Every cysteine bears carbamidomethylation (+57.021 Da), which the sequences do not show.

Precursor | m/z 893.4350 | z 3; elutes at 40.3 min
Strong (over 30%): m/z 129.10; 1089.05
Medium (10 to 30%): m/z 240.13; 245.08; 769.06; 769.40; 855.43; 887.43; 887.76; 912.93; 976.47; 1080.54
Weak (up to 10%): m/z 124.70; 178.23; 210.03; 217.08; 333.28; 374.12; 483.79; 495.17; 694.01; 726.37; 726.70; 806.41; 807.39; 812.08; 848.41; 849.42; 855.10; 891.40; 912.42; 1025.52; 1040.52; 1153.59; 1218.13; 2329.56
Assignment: DEEKPKKSSLCRTVEGCREELQ - 0.90
Mods: only the fixed ones
Precursor mass error: +1.2 ppm
Bond coverage: 8 of 21
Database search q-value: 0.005
Precursor neutral mass: 2677.283 Da
Residues the ladder does not order: S8-E15, G16-Q22
Assigned peaks:
* 217.08 = a2
* 245.08 = b2
* 374.12 = b3
* 769.06 = y19+++
* 769.40 = y19+++ isotope
* 812.08 = y20+++
* 855.10 = y21+++
* 855.43 = y21+++ isotope
* 887.43 = prec-H2O+++
* 887.76 = prec-NH3+++
* 891.40 = y7
* 912.42 = y15++
* 912.93 = y15++ isotope
* 976.47 = y16++
* 1040.52 = y17++
* 1080.54 = y18-NH3++
* 1089.05 = y18++

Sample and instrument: Digestion: Asp-N. The instrument in this experiment was Orbitrap Exploris 480; ions were fragmented by HCD.